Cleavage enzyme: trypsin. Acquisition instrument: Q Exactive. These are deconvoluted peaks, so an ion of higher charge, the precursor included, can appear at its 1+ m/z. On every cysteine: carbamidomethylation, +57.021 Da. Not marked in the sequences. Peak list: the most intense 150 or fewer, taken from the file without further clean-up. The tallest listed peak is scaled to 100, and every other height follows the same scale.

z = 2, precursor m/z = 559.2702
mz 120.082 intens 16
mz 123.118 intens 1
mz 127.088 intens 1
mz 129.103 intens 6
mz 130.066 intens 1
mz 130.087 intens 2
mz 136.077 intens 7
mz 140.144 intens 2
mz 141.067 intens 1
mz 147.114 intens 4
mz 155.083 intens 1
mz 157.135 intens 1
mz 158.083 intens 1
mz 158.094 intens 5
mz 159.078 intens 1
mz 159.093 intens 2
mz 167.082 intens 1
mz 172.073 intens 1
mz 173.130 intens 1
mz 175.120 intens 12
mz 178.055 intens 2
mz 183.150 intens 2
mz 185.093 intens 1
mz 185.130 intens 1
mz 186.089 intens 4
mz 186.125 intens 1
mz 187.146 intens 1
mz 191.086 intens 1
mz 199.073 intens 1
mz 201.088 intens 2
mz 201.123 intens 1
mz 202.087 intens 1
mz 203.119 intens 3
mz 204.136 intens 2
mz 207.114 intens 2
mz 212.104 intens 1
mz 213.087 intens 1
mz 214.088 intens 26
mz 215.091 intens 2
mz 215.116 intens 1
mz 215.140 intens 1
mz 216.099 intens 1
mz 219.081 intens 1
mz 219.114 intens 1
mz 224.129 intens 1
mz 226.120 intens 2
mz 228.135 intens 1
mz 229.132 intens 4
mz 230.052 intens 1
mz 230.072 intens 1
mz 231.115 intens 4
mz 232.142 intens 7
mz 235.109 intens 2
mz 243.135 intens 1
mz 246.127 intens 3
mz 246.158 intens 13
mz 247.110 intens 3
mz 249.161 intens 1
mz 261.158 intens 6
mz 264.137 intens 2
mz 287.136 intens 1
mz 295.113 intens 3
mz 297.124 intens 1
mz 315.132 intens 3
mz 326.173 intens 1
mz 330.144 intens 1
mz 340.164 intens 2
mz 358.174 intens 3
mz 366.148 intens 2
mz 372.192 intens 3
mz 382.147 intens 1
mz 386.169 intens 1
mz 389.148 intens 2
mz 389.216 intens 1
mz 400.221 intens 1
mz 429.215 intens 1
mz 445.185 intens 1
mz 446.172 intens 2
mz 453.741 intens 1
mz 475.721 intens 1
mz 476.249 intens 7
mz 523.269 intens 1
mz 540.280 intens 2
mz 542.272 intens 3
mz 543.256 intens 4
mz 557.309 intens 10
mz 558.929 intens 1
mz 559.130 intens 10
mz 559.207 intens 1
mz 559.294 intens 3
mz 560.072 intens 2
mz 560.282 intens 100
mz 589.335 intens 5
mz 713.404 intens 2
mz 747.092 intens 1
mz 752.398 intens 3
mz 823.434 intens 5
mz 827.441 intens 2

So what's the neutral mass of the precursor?
Applying (m/z − 1.00728) × 2 yields 1116.526 Da.

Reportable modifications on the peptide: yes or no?
Yes, it is modified: oxidation on M2.

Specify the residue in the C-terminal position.
Lysine (K).

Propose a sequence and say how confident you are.
1. FM(+15.99)AYLSQGGK: secure

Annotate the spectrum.
y1: 147.114
y2: 204.136
y3: 261.158
y4: 389.216
y5: 476.249
y6: 589.335
y7: 752.398
y8: 823.434
b2: 295.113
b3: 366.148
y1-H2O: 129.103
y1-NH3: 130.087
y2-H2O: 186.125
y4-NH3: 372.192
b2-CH4SO: 231.115
int. SQGG: 330.144
int. M(+15.99)AY: 382.147
imm(F): 120.082
imm(Y): 136.077

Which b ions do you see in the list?
b2 and b3.

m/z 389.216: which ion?
Peak at m/z 389.216, assigned y4: the last 4 residues (QGGK), charge 1+.